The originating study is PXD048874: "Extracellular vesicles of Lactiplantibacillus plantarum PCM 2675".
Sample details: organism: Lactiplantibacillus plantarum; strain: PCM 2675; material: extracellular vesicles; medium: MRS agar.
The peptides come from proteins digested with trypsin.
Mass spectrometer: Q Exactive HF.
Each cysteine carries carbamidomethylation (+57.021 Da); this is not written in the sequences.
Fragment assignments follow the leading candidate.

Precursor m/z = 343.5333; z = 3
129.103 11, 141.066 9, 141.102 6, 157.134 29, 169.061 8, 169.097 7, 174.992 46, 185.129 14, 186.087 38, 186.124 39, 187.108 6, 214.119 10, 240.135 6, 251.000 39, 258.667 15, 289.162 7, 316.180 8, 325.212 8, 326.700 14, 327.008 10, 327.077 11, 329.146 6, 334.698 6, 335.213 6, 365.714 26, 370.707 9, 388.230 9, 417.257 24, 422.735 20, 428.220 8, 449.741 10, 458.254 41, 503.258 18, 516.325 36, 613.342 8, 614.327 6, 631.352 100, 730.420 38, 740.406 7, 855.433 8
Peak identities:
417.257,y3 +NRK
516.325,y4 +V
258.667,y4^2+
631.352,y5 +D
316.180,y5^2+
730.420,y6 +V
365.714,y6^2+
422.735,y7^2+ +N
458.254,y8^2+ +A
185.129,b2 +LA
129.103,y1-18
613.342,y5-18
614.327,y5-17
449.741,y8-17^2+
157.134,a2
186.087,internal AN
186.124,internal NV-28
214.119,internal NV
329.146,internal NVD
Best match: LANVDVNRK, near certain
Mods: none | Formula: C43H77N15O14 | Theoretical neutral mass: 1027.5774 Da | Mass error: +0.6 ppm | Bond coverage: 6 of 8 | Protein match: Large ribosomal subunit protein bL20 (rplT, Q88WU6) | Protein positions: 85-93